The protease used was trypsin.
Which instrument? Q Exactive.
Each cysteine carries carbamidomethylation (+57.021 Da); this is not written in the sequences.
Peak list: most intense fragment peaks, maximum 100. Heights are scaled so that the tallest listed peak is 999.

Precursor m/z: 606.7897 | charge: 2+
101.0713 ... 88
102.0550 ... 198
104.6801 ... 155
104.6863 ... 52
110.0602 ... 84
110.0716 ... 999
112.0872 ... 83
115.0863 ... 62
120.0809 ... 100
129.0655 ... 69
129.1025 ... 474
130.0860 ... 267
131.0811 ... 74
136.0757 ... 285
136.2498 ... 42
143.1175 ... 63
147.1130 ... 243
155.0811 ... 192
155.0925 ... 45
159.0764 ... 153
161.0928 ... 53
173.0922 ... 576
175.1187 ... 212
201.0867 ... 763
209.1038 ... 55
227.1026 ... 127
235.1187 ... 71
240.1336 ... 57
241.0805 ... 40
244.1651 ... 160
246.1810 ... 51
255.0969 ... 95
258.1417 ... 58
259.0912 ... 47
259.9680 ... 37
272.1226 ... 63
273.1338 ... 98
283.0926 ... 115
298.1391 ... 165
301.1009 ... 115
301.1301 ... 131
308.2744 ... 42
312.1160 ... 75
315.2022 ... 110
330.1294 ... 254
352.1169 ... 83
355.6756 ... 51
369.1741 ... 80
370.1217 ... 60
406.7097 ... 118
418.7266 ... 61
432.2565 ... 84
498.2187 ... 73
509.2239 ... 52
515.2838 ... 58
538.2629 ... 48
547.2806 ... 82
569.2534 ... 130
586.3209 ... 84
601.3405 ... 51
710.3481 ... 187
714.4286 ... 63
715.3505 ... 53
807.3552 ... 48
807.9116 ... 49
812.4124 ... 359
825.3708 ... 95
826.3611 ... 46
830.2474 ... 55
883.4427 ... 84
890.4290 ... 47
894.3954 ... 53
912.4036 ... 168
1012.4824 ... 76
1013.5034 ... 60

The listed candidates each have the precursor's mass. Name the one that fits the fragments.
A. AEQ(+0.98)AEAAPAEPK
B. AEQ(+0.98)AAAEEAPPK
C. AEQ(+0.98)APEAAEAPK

Select C (AEQ(+0.98)APEAAEAPK). For the b and y ions, the match counts are 8 for A, 8 for B and 12 for C.

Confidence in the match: 0.99
Fragment annotation: 102.0550: E immonium; 129.1025: y1-18; 130.0860: y1-17; 147.1130: y1; 173.0922: a2; 201.0867: b2; 244.1651: y2; 272.1226: int(EAA); 298.1391: int(Q(+0.98)AP); 312.1160: b3-18; 315.2022: y3; 330.1294: b3; 369.1741: int(APEA); 406.7097: y8^2; 498.2187: b5; 515.2838: y5; 569.2534: int(PEAAEA); 586.3209: y6; 812.4124: y8; 883.4427: y9; 1012.4824: y10